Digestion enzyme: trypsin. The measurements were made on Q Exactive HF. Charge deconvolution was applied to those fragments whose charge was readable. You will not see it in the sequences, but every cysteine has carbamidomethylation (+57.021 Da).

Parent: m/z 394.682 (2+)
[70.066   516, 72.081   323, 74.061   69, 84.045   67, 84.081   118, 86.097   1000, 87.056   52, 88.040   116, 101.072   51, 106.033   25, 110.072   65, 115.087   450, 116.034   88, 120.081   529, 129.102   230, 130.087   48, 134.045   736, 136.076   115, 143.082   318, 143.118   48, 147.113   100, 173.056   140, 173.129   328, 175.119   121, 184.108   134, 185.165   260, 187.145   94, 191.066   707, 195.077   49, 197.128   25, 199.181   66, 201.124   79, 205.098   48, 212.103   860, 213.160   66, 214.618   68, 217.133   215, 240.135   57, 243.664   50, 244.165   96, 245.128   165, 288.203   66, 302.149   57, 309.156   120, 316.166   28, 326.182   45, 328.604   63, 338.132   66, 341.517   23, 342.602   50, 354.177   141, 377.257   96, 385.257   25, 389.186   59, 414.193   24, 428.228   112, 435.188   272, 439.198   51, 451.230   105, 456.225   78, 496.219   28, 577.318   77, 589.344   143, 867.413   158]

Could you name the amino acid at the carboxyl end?
Residue: aspartate (D).

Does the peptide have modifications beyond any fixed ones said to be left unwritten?
No reportable modification.

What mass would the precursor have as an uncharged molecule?
787.349 Da, where the mass equals 2 times (m/z − 1.00728).

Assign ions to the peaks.
y1 +D (134.045); y2 +G (191.066); y3 +F (338.132); y4 +P (435.188); b2 +AA (143.082); b3 +P (240.135); b4 +N (354.177); b5 +P (451.230); y1-H2O (116.034); y2-H2O (173.056); a2 (115.087); a4 (326.182); internal PFG (302.149); internal PNP (309.156); internal PNPF (456.225); imm(P) (70.066); imm(N) (87.056); imm(D) (88.040); imm(F) (120.081)

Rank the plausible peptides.
1. AAPNPFGD | confident

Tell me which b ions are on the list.
b2, b3, b4 and b5.